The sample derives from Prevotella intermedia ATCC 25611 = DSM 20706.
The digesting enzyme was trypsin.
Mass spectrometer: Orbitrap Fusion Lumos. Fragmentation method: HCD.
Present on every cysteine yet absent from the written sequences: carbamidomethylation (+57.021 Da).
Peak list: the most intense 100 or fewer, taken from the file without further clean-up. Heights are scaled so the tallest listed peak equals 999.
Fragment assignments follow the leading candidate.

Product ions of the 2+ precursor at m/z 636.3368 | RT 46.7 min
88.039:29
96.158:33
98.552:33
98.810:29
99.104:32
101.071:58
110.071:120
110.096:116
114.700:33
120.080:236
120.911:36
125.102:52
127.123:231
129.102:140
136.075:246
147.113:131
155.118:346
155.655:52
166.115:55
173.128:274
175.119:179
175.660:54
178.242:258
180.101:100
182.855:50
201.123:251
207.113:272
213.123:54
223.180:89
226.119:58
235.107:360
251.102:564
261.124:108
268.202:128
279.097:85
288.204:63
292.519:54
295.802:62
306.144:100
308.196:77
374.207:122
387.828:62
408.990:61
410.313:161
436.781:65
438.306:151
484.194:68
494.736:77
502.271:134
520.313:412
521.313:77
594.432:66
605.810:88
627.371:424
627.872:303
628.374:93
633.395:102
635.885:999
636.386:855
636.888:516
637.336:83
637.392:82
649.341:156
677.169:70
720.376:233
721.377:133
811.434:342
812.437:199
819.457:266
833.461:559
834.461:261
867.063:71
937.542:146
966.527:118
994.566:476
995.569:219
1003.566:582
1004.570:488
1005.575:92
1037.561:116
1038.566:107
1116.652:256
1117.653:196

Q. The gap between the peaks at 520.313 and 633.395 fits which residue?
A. The spacing comes out at 113.082. That corresponds to leucine or isoleucine (L/I), residue mass 113.084.

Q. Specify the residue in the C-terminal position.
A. Lysine (K).

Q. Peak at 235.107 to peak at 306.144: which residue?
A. The distance between the peaks is 71.037, which fits the residue mass of alanine (A), 71.037.

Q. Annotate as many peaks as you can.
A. imm. F (120.080); y1-H2O (129.102); imm. Y (136.075); y1 (147.113); a2 (207.113); b2 (235.107); b3 (306.144); int LPY (374.207); y4 (520.313); y4 isotope (521.313); y5 (633.395); y7 (819.457); y8 (966.527); y9 (1037.561); y9 isotope (1038.566)

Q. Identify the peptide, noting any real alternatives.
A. AYAFGELPYLK [firm, 99%]